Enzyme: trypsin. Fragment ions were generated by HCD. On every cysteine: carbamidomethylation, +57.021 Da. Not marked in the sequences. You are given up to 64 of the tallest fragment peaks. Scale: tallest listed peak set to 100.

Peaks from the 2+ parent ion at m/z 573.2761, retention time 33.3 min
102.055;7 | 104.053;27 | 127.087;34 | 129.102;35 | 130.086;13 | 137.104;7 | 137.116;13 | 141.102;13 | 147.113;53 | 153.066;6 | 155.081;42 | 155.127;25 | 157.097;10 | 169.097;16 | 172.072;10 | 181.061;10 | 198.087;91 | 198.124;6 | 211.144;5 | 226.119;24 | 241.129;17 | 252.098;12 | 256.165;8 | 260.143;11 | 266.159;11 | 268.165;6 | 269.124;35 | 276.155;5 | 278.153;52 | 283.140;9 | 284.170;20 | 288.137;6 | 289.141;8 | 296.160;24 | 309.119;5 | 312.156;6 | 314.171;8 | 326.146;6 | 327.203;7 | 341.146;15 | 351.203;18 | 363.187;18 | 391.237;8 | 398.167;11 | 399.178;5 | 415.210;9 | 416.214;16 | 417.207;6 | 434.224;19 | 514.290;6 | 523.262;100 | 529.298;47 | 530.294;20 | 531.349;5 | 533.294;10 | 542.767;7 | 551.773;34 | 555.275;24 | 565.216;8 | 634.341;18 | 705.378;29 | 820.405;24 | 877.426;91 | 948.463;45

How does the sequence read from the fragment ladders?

Precursor m/z 573.2761 at 2+ works out to 1144.538 Da neutral mass.

Series: y; read from: C-terminus; start: water plus a proton (19.018):
y1 147.113: +128.095 = K
y2 276.155: +129.042 = E
y3 363.187: +87.032 = S
y4 434.224: +71.037 = A
y5 533.294: +99.070 = V
y6 634.341: +101.047 = T
y7 705.378: +71.037 = A
y8 820.405: +115.027 = D
y9 877.426: +57.021 = G
y10 948.463: +71.037 = A
Step from the last y ion to MH+: 197.08 = a gap of unknown composition

b series | from N-terminus | start H+ (1.007):
b? 198.087: +197.080 = a gap of unknown composition
b? 269.124: +71.037 = A
b? 326.146: +57.022 = G

That gives [gap 197.080]AGDATVASEK; these steps do not settle the rest.

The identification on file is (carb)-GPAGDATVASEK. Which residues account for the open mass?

(carb)-GP accounts for the 197.080 gap (calc. 197.080).
Its calculated mass is 1144.536 Da, and the precursor gives 1144.538.

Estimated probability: 0.99
Fragment matches: y(1) (147.113), y(2) (276.155), y(3) (363.187), y(4) (434.224), y(5) (533.294), y(6) (634.341), y(7) (705.378), y(8) (820.405), y(9) (877.426), y(10) (948.463), y(11)^2 (523.262), b(2) (198.087), b(3) (269.124), b(4) (326.146), y(1)-H2O (129.102), y(1)-NH3 (130.086), y(4)-H2O (416.214), a(3) (241.129), PA-CO internal (141.102), PA internal (169.097), PAG internal (226.119), PAGD internal (341.146), E immonium (102.055)